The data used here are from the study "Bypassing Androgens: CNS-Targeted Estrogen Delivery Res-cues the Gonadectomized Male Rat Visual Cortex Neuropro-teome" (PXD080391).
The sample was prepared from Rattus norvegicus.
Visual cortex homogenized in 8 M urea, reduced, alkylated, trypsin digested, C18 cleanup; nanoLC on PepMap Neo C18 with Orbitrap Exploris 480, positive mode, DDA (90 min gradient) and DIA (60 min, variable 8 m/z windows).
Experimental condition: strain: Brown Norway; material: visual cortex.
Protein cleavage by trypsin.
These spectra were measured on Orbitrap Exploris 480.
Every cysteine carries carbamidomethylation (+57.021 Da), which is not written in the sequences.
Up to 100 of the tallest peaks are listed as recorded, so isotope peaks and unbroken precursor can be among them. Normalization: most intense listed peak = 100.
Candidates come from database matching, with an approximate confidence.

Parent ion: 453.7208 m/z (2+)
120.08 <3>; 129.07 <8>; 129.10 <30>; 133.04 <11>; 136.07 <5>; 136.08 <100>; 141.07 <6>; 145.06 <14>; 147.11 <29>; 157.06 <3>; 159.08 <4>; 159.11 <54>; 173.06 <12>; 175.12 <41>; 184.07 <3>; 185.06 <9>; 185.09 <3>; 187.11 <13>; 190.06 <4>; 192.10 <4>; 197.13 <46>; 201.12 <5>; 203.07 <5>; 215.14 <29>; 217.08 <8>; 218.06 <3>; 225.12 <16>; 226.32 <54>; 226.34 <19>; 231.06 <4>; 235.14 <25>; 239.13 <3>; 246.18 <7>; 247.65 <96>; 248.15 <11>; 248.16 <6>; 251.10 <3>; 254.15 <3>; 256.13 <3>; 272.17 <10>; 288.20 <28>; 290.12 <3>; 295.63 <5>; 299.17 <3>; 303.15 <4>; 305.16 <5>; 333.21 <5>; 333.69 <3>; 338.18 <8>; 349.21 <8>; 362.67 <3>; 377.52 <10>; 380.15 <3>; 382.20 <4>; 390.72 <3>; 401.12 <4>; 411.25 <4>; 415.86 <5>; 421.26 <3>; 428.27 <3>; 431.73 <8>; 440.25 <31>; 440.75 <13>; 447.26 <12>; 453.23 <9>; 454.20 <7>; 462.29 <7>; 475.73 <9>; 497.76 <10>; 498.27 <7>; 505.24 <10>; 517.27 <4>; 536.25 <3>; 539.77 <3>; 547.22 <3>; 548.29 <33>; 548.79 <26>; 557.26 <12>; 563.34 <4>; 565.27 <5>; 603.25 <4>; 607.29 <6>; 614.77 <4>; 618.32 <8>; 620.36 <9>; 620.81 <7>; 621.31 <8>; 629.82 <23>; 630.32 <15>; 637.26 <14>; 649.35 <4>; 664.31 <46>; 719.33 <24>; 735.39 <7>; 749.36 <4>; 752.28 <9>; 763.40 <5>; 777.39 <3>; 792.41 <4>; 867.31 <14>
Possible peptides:
* ELGCNSVK, strong, 90%
Precursor error: -0.7 ppm
Bonds covered: 7 of 7
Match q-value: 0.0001
Protein: protein-ribulosamine 3-kinase (Fn3krp, F7F739)
Position in protein: 534-541
Observed mass: 905.427 Da
Residues whose order the peaks leave open: none
Matched peaks: 147.11 = y1, 246.18 = y2, 333.21 = y3, 447.26 = y4, 607.29 = y5, 664.31 = y6, 777.39 = y7, 129.10 = y1-H2O, 295.63 = y5-NH3++, 225.12 = b2-H2O, 215.14 = a2, 133.04 = immonium C(cam)
Another precursor seems to contribute: DGDGTITTK, charge 2, m/z 454.22; its peaks: 173.06 = b2, 248.16 = y2, 349.21 = y3, 462.29 = y4, 563.34 = y5, 620.36 = y6, 735.39 = y7, 792.41 = y8